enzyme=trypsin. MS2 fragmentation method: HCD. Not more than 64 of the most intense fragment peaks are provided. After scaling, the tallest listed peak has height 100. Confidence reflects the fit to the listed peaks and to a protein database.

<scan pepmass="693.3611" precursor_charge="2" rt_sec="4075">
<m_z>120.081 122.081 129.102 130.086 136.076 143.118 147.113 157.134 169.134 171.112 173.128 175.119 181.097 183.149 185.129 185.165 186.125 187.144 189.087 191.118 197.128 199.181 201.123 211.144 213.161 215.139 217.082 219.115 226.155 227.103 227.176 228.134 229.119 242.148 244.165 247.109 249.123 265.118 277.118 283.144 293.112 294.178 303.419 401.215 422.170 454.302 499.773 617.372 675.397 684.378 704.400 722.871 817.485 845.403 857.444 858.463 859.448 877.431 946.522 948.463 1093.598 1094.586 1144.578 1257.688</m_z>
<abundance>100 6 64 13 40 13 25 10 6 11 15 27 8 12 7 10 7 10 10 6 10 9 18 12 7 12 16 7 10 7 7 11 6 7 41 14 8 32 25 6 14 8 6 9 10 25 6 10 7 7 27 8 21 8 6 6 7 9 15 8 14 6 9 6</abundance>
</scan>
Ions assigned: 147.113 is y1, 244.165 is y2, 454.302 is y4, 617.372 is y5, 704.400 is y6, 817.485 is y7, 946.522 is y8, 1093.598 is y9, 293.112 is b2, 129.102 is y1-H2O, 130.086 is y1-NH3, 226.155 is y2-H2O, 422.170 is b3-H2O, 265.118 is a2, 173.128 is internal IS-CO, 183.149 is internal PL-CO, 201.123 is internal IS, 211.144 is internal PL, 249.123 is internal FE-CO, 277.118 is internal FE, 120.081 is imm F, 136.076 is imm Y
Candidate: EYFEISYPLPK
Reliability: strong
Other candidates: none found
Mods: none | Error: +11.7 ppm | Bond coverage: 8 of 10 | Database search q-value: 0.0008 | Precursor neutral mass: 1384.708 Da | Order not shown by the fragments: E1-Y2, P8-L9